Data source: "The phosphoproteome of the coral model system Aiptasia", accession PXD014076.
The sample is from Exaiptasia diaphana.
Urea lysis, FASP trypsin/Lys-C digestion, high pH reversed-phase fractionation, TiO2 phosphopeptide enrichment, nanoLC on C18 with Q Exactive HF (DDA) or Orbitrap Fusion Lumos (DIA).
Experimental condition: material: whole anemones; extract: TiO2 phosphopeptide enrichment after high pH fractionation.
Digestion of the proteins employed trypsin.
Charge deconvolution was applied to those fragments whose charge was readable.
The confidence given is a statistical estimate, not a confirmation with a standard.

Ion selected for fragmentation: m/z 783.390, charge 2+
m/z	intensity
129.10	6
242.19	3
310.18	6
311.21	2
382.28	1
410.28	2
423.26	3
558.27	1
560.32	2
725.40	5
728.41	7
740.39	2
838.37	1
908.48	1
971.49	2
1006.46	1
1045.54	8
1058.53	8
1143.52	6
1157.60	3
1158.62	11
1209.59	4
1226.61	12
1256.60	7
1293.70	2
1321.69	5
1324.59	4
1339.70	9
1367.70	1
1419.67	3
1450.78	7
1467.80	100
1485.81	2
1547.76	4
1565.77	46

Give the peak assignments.
  129.10 y1-H2O
  242.19 b2
  310.18 y2
  311.21 b3-H3PO4
  410.28 b4-H3PO4
  423.26 y3
  560.32 y4
  728.41 y6
  740.39 b7-H3PO4
  838.37 b7
  908.48 b9-H3PO4
  971.49 y8
  1006.46 b9
  1045.54 b10-H3PO4
  1058.53 y9
  1143.52 b10
  1157.60 y10
  1158.62 b11-H3PO4
  1226.61 y11-H3PO4
  1256.60 b11
  1321.69 b12-H3PO4
  1324.59 y11
  1339.70 y12-H3PO4
  1419.67 b12
  1565.77 precursor

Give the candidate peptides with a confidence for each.
KIS[Phospho]VSNEPAHLYK, very strong, 99%

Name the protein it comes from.
HP domain-containing protein (A0A913X6B7), residues 132 to 144.